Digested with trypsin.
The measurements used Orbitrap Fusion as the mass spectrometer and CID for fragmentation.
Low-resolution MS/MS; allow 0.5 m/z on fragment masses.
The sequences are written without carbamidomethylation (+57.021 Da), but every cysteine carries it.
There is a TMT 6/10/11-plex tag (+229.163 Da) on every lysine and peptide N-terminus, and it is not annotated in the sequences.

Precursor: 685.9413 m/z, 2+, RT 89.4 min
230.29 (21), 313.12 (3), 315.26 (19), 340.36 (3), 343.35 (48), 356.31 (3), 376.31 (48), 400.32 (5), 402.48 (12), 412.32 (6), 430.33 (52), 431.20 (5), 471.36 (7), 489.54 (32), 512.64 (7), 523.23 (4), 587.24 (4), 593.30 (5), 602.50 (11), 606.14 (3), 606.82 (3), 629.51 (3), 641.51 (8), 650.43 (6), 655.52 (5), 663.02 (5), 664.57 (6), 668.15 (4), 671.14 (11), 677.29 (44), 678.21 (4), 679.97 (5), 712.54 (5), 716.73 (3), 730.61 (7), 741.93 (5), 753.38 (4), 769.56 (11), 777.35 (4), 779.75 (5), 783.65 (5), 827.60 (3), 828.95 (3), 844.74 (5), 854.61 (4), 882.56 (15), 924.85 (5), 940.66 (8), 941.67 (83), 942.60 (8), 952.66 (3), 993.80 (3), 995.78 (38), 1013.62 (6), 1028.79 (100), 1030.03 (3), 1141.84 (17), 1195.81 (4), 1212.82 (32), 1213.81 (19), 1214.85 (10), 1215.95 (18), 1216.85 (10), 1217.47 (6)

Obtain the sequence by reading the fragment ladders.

The precursor, m/z 685.9413 with charge state 2+, has neutral mass 1369.868 Da.

Stepping through the y ions from the C-terminus, beginning from water plus a proton (19.018):
y1 376.31: +357.29 = K(+229.16)
y2 489.54: +113.23 = L/I
y3 602.50: +112.96 = L/I
y4 730.61: +128.11 = Q
y5 844.74: +114.13 = N
y6 941.67: +96.93 = P
y7 1028.79: +87.12 = S
What remains between the final y ion and the whole peptide (MH+)? 342.09 = L/I with the terminal +229.16

In the b series, reading runs from the N-terminus and begins at a proton (1.007):
b1 343.35: +342.34 = L/I with the terminal +229.16
b2 430.33: +86.98 = S
b4 641.51: +211.18 = a gap, perhaps N + P
b5 769.56: +128.05 = Q
b6 882.56: +113.00 = L/I
b7 995.78: +113.22 = L/I
Whole peptide (MH+, less water) minus the last b ion: 357.08 = K(+229.16)

The peptide in the match is LSPNQILK, at 1369.870 Da by calculation. Note that the steps do not separate L from I.

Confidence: high
What each peak is: 315.26 = a1, 343.35 = b1, 376.31 = y1, 402.48 = a2, 412.32 = b2-H2O, 430.33 = b2, 431.20 = b2 M+1, 489.54 = y2, 602.50 = y3, 641.51 = b4, 677.29 = prec-H2O++, 712.54 = y4-H2O, 730.61 = y4, 769.56 = b5, 827.60 = y5-NH3, 844.74 = y5, 854.61 = a6, 882.56 = b6, 941.67 = y6, 942.60 = y6 M+1, 995.78 = b7, 1028.79 = y7